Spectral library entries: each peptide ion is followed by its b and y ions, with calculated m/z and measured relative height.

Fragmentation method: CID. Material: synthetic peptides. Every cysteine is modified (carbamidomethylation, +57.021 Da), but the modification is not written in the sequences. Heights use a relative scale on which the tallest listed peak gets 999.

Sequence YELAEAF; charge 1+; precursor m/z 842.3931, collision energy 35
293.113 70 b2
366.166 20 y3
406.197 130 b3
437.203 30 y4
477.234 130 b4
550.287 90 y5
606.277 340 b5
677.314 999 b6

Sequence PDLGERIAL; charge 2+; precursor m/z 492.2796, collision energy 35
203.139 80 y2
213.087 679 b2
316.223 20 y3
326.171 280 b3
329.698 60 y6^2
334.672 120 b6^2
383.193 50 b4
386.240 20 y7^2
391.214 250 b7^2
426.732 999 b8^2
472.324 200 y4
512.235 40 b5
601.367 140 y5
658.388 889 y6
668.336 100 b6
771.472 879 y7
781.420 190 b7
852.457 230 b8
886.499 280 y8

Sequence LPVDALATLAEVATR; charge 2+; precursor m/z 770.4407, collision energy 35
276.167 40 y2
310.213 30 b3
347.204 100 y3
425.239 110 b4
446.272 160 y4
496.277 220 b5
522.806 10 y10^2
575.315 250 y5
609.361 190 b6
646.352 679 y6
665.372 20 y13^2
680.398 160 b7
713.899 180 y14^2
759.436 250 y7
781.445 60 b8
860.484 809 y8
894.529 100 b9
931.521 999 y9
965.567 60 b10
1044.605 470 y10
1094.609 80 b11
1115.642 180 y11
1193.678 50 b12
1230.669 250 y12
1264.715 30 b13
1329.737 110 y13

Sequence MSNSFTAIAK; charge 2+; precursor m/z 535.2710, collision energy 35
218.150 210 y2
219.080 330 b2
331.234 110 y3
333.123 80 b3
402.271 220 y4
420.155 220 b4
469.751 60 y9^2
503.319 470 y5
567.223 70 b5
650.387 609 y6
668.271 30 b6
737.419 500 y7
739.308 30 b7
851.462 999 y8
852.392 470 b8
923.429 60 b9
938.494 629 y9

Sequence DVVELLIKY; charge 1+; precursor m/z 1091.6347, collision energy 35
314.171 20 b3
423.260 50 y3
443.214 130 b4
536.344 80 y4
556.298 460 b5
649.428 60 y5
669.382 999 b6
778.471 50 y6
782.466 350 b7
910.561 440 b8
976.608 40 y8

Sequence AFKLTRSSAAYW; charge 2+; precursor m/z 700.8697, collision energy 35
205.097 40 y1
219.113 20 b2
347.208 20 b3
368.160 300 y2
439.198 30 y3
446.256 20 b8^2
460.292 140 b4
471.227 10 y8^2
481.775 30 b9^2
510.235 40 y4
517.293 120 b10^2
527.769 40 y9^2
561.340 60 b5
591.817 340 y10^2
597.267 60 y5
598.825 999 b11^2
665.351 120 y11^2
684.299 150 y6
717.441 120 b6
804.473 70 b7
840.400 110 y7
891.505 110 b8
941.448 320 y8
962.542 230 b9
1033.579 649 b10
1054.532 270 y9
1182.627 50 y10
1196.642 240 b11

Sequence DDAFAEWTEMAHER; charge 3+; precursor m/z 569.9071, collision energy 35
231.061 120 b2
302.098 150 b3
437.198 20 y7^2
441.220 10 y3
449.167 100 b4
512.258 20 y4
520.204 40 b5
530.237 90 y8^2
594.759 260 y9^2
630.277 829 y10^2
649.246 10 b6
703.812 999 y11^2
739.330 589 y12^2
767.301 10 b13^2
772.341 20 y6
796.844 20 y13^2

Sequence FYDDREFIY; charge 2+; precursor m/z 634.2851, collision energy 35
182.081 90 y1
295.165 258 y2
311.139 112 b2
413.672 11 b6^2
426.166 56 b3
442.234 22 y3
487.206 146 b7^2
541.193 34 b4
543.748 887 b8^2
560.751 11 y8^2
571.276 22 y4
697.294 67 b5
727.377 34 y5
826.337 112 b6
842.404 56 y6
957.431 483 y7
973.405 719 b7
1086.489 999 b8
1120.495 22 y8

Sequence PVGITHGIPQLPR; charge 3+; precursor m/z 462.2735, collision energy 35
197.128 90 b2
272.172 20 y2
303.174 50 b6^2
305.687 799 y5^2
331.685 450 b7^2
385.256 60 y3
388.227 480 b8^2
436.753 10 b9^2
500.782 20 b10^2
509.793 40 y9^2
513.314 50 y4
557.324 10 b11^2
566.335 20 y10^2
594.846 669 y11^2
605.341 30 b6
610.367 999 y5
644.380 140 y12^2
662.362 140 b7
723.451 20 y6
775.446 260 b8
780.473 90 y7

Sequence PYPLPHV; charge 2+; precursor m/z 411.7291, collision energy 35
233.145 470 y4^2
261.123 470 b2
281.671 20 y5^2
352.198 80 y3
353.190 110 b6^2
562.335 999 y5
725.398 10 y6

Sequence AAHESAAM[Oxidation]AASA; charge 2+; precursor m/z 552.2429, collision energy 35
177.087 70 y2
248.124 30 y3
319.161 20 y4
393.166 20 b8^2
409.183 10 b4
428.685 150 b9^2
464.203 619 b10^2
466.197 30 y5
496.215 30 b5
507.719 999 b11^2
516.724 30 y11^2
537.234 40 y6
567.252 20 b6
638.289 30 b7
695.303 10 y8
785.325 70 b8
856.362 80 b9
927.399 380 b10